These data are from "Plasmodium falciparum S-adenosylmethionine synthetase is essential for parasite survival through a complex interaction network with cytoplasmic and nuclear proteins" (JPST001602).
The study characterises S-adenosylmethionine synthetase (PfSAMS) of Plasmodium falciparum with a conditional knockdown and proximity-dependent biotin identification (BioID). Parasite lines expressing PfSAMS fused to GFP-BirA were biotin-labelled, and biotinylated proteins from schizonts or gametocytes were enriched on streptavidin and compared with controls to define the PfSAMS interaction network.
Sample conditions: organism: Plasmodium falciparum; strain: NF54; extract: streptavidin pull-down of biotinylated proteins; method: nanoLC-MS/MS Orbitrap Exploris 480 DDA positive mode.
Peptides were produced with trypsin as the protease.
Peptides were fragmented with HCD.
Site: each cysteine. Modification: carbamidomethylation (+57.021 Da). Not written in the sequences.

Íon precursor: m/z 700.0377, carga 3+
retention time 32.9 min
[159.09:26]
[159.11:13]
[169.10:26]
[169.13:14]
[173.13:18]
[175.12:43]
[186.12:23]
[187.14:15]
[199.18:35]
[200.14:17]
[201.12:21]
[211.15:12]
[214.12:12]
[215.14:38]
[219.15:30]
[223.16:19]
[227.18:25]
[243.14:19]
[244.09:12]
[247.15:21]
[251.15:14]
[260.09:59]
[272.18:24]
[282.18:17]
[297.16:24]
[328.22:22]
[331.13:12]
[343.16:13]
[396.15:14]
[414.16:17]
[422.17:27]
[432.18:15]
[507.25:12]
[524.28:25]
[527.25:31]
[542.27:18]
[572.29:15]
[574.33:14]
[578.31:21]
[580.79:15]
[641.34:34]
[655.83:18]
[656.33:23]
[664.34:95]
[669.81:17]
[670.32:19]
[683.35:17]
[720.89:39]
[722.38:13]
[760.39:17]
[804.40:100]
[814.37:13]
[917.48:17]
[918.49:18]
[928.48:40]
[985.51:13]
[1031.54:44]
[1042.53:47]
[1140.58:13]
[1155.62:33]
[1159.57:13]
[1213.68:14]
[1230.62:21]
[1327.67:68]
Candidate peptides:
1. SGDATLILPAQNIYVETHR | 0.99
PTMs: none
Monoisotopic mass: 2097.0855 Da
Neutral mass: 2097.091 Da
Residues whose order the peaks leave open: S1-D3, E16-H18
Interpreted peaks:
169.10,internal PA
175.12,y1
187.14,internal TL-28
199.18,internal LI-28
211.15,internal LP
215.14,internal TL
227.18,internal LI
244.09,internal GDA
260.09,b3
282.18,internal LPA
297.16,internal PAQ
328.22,internal TLI
331.13,b4
414.16,b5-18
432.18,b5
507.25,y8-18^2
524.28,internal PAQNI
527.25,b6-18
542.27,y4
641.34,y5
655.83,y11-17^2
656.33,y11-17^2 iso1
664.34,y11^2
720.89,y12^2
804.40,y6
917.48,y7
918.49,y7 iso1
1031.54,y8
1159.57,y9
1230.62,y10
1327.67,y11